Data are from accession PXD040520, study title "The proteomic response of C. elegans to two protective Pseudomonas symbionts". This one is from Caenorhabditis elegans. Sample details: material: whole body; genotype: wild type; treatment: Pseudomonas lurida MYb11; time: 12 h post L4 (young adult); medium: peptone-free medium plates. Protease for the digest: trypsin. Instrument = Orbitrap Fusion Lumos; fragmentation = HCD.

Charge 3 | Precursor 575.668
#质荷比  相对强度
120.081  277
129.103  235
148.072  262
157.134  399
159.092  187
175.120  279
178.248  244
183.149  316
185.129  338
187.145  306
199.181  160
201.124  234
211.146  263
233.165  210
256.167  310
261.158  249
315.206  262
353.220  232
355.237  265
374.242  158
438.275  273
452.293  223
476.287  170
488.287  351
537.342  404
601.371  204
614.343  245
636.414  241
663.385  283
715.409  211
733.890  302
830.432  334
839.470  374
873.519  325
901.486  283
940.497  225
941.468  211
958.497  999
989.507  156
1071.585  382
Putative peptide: ALAVVTVIGADNLNLGGK
Match probability: 0.99
Modifications: none
Molecular formula: C76H133N21O24
Backbone bonds with an ion: 12 of 17
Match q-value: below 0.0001
From protein: Vacuolar H ATPase (vha-20, Q9XTY9)
Location: 72-89
Taxon: Caenorhabditis elegans
Precursor neutral mass: 1723.982 Da
Peak annotations:
y1-H2O 129.10
a2 157.13
b2 185.13
internal VT 201.12
b3 256.17
y3 261.16
b4 355.24
y4 374.24
y5 488.29
b6-H2O 537.34
y6 601.37
b7-H2O 636.41
y7 715.41
y8 830.43
y9 901.49
y10-H2O 940.50
y10-NH3 941.47
y10 958.50
y11 1071.59